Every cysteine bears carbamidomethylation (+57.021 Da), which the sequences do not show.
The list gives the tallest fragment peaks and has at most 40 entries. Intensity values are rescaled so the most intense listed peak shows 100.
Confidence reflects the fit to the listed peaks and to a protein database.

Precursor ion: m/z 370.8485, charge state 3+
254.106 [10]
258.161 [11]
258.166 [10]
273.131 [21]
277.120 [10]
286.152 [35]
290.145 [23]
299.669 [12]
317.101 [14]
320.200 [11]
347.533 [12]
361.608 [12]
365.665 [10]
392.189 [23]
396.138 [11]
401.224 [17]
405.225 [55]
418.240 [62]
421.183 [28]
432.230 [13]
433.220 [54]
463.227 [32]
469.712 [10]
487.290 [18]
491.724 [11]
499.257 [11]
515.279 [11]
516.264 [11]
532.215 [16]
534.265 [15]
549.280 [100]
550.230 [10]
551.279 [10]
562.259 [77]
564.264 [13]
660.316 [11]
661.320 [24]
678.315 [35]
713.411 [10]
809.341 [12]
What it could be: {"REFEMDRK": "good, 90%"}
Modified residues: none; Residues whose order the peaks leave open: R1-E2, D6-K8
Peak labels: y3 (418.240) | y4 (549.280) | y5 (678.315) | b2 (286.152) | b3 (433.220) | b4 (562.259) | y5-H2O (660.316) | a2 (258.161) | a3 (405.225) | a4 (534.265) | int. EF (277.120) | int. EMDR (532.215)

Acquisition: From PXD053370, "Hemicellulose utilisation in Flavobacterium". The biological source of the sample is Flavobacterium sp. F52. Cultures harvested at mid-late growth, lysed by boiling in LDS buffer, single SDS-PAGE gel band excised, reduced/alkylated, trypsin digested; nanoLC-ESI-MS/MS on Orbitrap Fusion, 60 min gradient, 25 cm column; MaxQuant LFQ. The sample: strain: DSM2064 (UW101); material: whole cells; medium: minimal A medium with xyloglucan. Proteins were cut into peptides with trypsin. The mass spectrometer used for acquisition was Orbitrap Fusion.